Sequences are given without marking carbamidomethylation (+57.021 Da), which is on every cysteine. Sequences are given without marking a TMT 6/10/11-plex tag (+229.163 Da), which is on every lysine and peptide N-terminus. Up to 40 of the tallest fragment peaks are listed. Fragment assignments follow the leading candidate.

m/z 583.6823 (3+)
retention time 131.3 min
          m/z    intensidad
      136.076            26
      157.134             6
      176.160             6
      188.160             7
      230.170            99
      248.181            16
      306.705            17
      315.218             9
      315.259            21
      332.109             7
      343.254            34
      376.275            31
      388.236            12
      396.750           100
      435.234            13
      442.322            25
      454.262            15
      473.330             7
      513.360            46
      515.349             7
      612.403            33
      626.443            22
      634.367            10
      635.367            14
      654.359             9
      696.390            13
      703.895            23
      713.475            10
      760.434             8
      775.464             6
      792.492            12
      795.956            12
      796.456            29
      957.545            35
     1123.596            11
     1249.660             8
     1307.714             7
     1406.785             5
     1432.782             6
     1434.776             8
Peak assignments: 136.08 -> imm. Y, 230.17 -> whole tag, 306.71 -> y3-NH3++, 315.22 -> y3++, 315.26 -> a1, 332.11 -> int. SED, 343.25 -> b1, 376.28 -> y1, 388.24 -> y4-NH3++, 396.75 -> y4++, 442.32 -> b2, 454.26 -> y5++, 513.36 -> b3, 515.35 -> y2-NH3, 612.40 -> y3-NH3, 626.44 -> b4, 654.36 -> y9++, 703.90 -> y10++, 713.48 -> b5, 775.46 -> y4-NH3, 792.49 -> y4, 957.55 -> b7, 1123.60 -> y7, 1307.71 -> y9, 1406.79 -> y10
Proposed sequence: IVAISEDYPRK
Estimated confidence: almost certain, 99%
Modifications: only the fixed ones | Calculated mass: 1748.0238 Da | Explained intensity: 79% | Bonds covered: 9 of 10 | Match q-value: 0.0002 | Source protein: Desmoglein-2 (DSG2, Q14126) | Protein's organism: Homo sapiens | Neutral mass: 1748.025 Da | Residues the ladder does not order: P9-R10

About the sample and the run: Source species: Homo sapiens. The sample: material: lung tissue; clinical group: never-smoker lung adenocarcinoma without EGFR or ALK alteration; extract: tryptic peptides, high-pH reversed-phase fraction, global proteome; fraction: 10. The protein sample was treated with trypsin for digestion. Instrument: Q Exactive (fragmentation by HCD).